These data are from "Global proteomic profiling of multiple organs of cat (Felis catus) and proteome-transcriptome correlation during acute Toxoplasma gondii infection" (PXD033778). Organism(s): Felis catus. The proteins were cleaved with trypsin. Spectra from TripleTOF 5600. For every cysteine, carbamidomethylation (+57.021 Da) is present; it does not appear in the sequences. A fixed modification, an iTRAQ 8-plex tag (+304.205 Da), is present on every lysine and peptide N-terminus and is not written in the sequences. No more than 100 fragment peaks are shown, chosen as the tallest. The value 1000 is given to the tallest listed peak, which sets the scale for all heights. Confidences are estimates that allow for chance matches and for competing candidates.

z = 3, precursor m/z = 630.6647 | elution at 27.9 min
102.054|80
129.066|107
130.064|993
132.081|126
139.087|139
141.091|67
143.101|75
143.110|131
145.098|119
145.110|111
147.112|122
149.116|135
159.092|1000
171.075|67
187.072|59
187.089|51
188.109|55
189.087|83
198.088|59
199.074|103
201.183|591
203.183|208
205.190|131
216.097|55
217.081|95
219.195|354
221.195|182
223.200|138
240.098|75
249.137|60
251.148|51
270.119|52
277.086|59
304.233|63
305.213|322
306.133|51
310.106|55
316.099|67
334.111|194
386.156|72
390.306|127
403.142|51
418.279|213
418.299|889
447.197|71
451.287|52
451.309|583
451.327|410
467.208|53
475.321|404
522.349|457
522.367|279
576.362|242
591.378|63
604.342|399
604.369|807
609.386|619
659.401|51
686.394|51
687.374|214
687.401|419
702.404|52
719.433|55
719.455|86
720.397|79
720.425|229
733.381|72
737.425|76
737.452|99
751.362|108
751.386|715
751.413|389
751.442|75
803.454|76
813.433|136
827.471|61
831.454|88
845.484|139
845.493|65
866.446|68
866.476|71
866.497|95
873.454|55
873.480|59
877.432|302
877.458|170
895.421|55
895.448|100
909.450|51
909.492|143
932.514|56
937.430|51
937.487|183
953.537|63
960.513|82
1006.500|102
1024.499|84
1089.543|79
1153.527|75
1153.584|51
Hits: {"LGEM[+15.9949]WSEQSAK": "99%"}
PTMs: oxidation on M4
Elemental formula: C68[13C]14H132N20[15N]2O26S
Share of listed intensity explained: 45%
Backbone bonds with an ion: 10 of 10
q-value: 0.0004
Protein: High mobility group protein B2 (HMGB2, A0ABI7ZNP3)
Residues: 129-139
Species: Felis catus
Observed mass: 1888.972 Da
Order not shown by the fragments: none
Explained peaks: 159.09 -> Imm-W | 305.21 -> intact tag | 316.10 -> internal GEM[+15.9949]-H2O | 334.11 -> internal GEM[+15.9949] | 390.31 -> a1 | 418.30 -> b1 | 451.33 -> y1 | 475.32 -> b2 | 522.35 -> y2 | 576.36 -> a3 | 591.38 -> y3-H2O | 604.37 -> b3 | 609.39 -> y3 | 687.40 -> b4-CH4SO | 719.43 -> y4-H2O | 720.43 -> y4-NH3 | 733.38 -> b4-H2O | 737.45 -> y4 | 751.39 -> b4 | 866.50 -> y5 | 873.48 -> b5-CH4SO | 909.49 -> a5 | 937.49 -> b5 | 953.54 -> y6 | 960.51 -> b6-CH4SO | 1006.50 -> b6-H2O | 1024.50 -> b6